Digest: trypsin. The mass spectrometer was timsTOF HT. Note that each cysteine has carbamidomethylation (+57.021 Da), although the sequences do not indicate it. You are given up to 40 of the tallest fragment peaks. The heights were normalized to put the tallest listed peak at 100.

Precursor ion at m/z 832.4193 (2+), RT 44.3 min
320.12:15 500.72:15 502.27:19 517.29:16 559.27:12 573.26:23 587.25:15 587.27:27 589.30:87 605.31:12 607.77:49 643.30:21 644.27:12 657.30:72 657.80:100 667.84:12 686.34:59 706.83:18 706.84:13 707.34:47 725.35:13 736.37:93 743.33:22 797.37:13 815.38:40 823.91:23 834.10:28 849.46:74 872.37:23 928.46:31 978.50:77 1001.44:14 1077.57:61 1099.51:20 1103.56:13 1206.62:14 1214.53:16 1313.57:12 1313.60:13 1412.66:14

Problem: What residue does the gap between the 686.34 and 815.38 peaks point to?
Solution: Measured gap 129.04 versus residue mass 129.04: a match to glutamate (E).

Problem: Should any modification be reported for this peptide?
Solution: No modifications to list.

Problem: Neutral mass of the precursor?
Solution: 1662.824 Da, calculated as (m/z − 1.00728) × 2.

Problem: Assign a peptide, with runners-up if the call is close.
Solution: ITDQEVELFSNNVR (99%)

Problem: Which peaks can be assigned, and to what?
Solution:
y4 502.27
b5 587.27
y5 589.30
y11++ 667.84
b6 686.34
y12++ 725.35
y6 736.37
b7-H2O 797.37
b7 815.38
prec-NH3++ 823.91
y7 849.46
b8 928.46
y8 978.50
y9 1077.57
y10 1206.62

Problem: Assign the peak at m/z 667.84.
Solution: Ion y11++ is the peak at m/z 667.84: the last 11 residues (QEVELFSNNVR), charge 2+.

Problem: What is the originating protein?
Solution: Roadblock/LAMTOR2 domain-containing protein (NEF87_002695, A0ABY6HSC1), residues 132 to 145.

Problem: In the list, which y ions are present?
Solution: y4, y5, y6, y7, y8, y9, y10, y11 and y12.

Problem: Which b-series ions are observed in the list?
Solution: b5, b6, b7 and b8.